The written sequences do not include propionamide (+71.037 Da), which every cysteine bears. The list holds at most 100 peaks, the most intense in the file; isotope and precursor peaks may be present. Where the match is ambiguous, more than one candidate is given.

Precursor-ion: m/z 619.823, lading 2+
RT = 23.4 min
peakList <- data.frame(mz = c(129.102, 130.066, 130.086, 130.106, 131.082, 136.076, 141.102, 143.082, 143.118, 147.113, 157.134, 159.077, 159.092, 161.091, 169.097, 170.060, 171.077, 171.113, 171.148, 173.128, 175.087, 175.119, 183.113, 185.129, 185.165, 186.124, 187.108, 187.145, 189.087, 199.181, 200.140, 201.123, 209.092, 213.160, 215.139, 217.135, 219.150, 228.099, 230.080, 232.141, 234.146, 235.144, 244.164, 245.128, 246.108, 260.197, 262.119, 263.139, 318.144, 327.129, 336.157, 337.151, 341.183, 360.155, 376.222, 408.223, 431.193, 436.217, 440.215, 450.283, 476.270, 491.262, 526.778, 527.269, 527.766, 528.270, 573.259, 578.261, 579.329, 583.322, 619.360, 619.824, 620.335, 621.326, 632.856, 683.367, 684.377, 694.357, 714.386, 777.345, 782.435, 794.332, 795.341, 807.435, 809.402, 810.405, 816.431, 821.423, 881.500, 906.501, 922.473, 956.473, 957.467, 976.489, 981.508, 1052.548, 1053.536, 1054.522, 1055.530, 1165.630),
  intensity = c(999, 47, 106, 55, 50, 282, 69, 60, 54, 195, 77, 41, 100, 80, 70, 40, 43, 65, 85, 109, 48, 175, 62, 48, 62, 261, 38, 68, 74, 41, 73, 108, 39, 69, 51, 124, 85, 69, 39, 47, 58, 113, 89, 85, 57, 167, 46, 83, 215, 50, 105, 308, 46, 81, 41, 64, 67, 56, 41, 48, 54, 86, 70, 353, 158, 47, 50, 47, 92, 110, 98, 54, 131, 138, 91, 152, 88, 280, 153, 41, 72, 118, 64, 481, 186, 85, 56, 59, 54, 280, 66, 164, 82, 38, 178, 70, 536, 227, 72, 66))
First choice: GKPFDAFTDLK
Estimated confidence: 0.99
Next best: -
Chemical formula: C58H87N13O17
Monoisotopic mass: 1237.6343 Da
Share of listed intensity explained: 33%
Bond coverage: 6 of 10
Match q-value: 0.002
Species: Mus musculus
Termini: one end was not made by the enzyme
Residues whose order the peaks leave open: G1-K2, D5-F7, T8-D9
Matched peaks: 129.10 = y1-H2O | 130.09 = y1-NH3 | 130.11 = y1-H2O M+1 | 147.11 = y1 | 169.10 = b2-NH3 | 186.12 = b2 | 260.20 = y2 | 360.16 = int. PFD | 431.19 = int. PFDA | 476.27 = y4 | 527.27 = y9^2+ | 527.77 = y9^2+ M+1 | 528.27 = y9^2+ M+2 | 578.26 = int. PFDAF | 619.82 = precursor^2+ | 809.40 = y7 | 810.41 = y7 M+1 | 956.47 = y8 | 1053.54 = y9

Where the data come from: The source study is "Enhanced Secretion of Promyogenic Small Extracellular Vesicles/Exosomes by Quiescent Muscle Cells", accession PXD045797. The sample was prepared from Mus musculus. Sample details: strain: C2C12A2 myoblast subclone; material: small extracellular vesicles (exosomes) from culture supernatant; extract: ultracentrifugation exosome pellet, SDS-PAGE in-gel trypsin digest. Digestion of the proteins employed trypsin. Instrument = Orbitrap Exploris 240; fragmentation = HCD.